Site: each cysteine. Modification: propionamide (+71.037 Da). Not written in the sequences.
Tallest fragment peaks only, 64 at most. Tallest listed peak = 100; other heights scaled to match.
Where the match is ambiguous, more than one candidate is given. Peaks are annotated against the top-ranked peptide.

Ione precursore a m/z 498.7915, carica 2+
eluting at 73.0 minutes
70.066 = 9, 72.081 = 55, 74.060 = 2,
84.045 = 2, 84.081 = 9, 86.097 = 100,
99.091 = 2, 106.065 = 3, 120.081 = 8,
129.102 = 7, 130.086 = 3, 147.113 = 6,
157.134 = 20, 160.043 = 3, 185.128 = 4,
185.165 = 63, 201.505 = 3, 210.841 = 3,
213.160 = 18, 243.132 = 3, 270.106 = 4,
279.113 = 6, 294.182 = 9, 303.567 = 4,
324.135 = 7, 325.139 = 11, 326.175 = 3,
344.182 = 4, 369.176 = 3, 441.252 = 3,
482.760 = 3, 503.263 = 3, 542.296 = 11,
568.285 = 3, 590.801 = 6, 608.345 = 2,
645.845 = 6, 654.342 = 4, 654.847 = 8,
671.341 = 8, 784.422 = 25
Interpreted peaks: y1 +K 147.113, y2 +F 294.182, y3 +F 441.252, y4 +T 542.296, y5 +E 671.341, y6 +I 784.422, b2 +VI 213.160, y1-18 129.102, y1-17 130.086, a2 185.165, int(IE) 243.132, int(IET) 344.182, immonium V 72.081, immonium T 74.060, immonium E-18 84.045, immonium K-17 84.081, immonium L/I 86.097, immonium F 120.081
Sequences that fit:
1. VIIETFFK, 0.99
Modified residues: none; Calculated monoisotopic mass: 995.5692 Da; Mass error: -0.7 ppm; Share of listed intensity explained: 74%; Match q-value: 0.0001; Protein: Acyl-coenzyme A synthetase ACSM1, mitochondrial (ACSM1, Q9BEA2); Residues: 301-308; Residues the ladder does not order: V1-I2

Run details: Organism of origin: Bos taurus. Sample conditions: strain: German Holstein; material: kidney cortex and medulla; medium: total mixed ration, 15% crude protein. Cleavage enzyme: trypsin. The mass spectrometer was Q Exactive HF.